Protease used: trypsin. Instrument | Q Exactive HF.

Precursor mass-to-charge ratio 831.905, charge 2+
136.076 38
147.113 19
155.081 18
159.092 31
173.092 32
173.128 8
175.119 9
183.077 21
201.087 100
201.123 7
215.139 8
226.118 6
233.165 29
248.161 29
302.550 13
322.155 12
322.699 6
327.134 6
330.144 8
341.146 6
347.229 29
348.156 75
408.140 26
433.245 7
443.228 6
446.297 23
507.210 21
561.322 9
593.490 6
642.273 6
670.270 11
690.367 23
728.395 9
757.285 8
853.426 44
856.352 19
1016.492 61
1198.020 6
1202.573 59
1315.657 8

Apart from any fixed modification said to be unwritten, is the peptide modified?
No, there is none to report.

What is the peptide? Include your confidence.
EAFIWYYEDVVTK
Estimated probability: 99%

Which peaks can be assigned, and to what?
y1 147.11
y2 248.16
y3 347.23
y4 446.30
y5 561.32
y6 690.37
y7 853.43
y8 1016.49
y9 1202.57
y10 1315.66
b2 201.09
b3 348.16
b2-H2O 183.08
b3-H2O 330.14
b4-H2O 443.23
a2 173.09
int. VT-CO 173.13
int. VT 201.12
int. YY 327.13
int. YED 408.14
int. YEDV 507.21
imm. Y 136.08
imm. W 159.09

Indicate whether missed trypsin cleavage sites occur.
None present.

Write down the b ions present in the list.
b2 and b3.

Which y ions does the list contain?
y1, y2, y3, y4, y5, y6, y7, y8, y9 and y10.